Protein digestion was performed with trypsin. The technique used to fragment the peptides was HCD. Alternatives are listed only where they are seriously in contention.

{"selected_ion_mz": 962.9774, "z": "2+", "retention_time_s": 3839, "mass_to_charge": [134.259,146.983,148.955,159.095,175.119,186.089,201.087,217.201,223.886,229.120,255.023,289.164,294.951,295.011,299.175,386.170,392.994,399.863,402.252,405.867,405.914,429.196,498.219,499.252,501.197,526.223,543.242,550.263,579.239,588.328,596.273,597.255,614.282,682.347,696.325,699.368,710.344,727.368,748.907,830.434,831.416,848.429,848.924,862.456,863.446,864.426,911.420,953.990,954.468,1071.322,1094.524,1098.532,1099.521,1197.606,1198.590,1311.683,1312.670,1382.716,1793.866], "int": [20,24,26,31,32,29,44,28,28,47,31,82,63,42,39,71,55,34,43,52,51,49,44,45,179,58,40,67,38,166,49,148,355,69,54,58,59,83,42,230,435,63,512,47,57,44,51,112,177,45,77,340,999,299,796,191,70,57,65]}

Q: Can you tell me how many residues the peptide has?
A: 18 residues.

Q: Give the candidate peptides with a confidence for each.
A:
1) LDAENAIVHMGGQ[+0.9840]WLGGR - 99%

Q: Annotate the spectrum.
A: 159.095 -> immonium W | 175.119 -> y1 | 186.089 -> int(NA) | 201.087 -> int(AE) | 229.120 -> b2 | 289.164 -> y3 | 299.175 -> int(NAI) | 386.170 -> int(AENA) | 402.252 -> y4 | 429.196 -> b4 | 526.223 -> b5-NH3 | 543.242 -> b5 | 550.263 -> y10(2+) | 588.328 -> y5 | 596.273 -> b6-H2O | 597.255 -> b6-NH3 | 614.282 -> b6 | 699.368 -> a7 | 710.344 -> b7-NH3 | 727.368 -> b7 | 831.416 -> y8 | 848.924 -> y16(2+) | 953.990 -> precursor-H2O(2+) | 954.468 -> precursor-NH3(2+) | 1094.524 -> b10 | 1099.521 -> y10 | 1198.590 -> y11 | 1311.683 -> y12 | 1382.716 -> y13 | 1793.866 -> y17-H2O

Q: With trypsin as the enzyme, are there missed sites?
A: It has none.

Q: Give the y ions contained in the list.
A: y1, y3, y4, y5, y8, y10, y11, y12, y13 and y16.

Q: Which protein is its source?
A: Nucleolysin TIAR (TIAL1, Q01085), residues 149 to 166.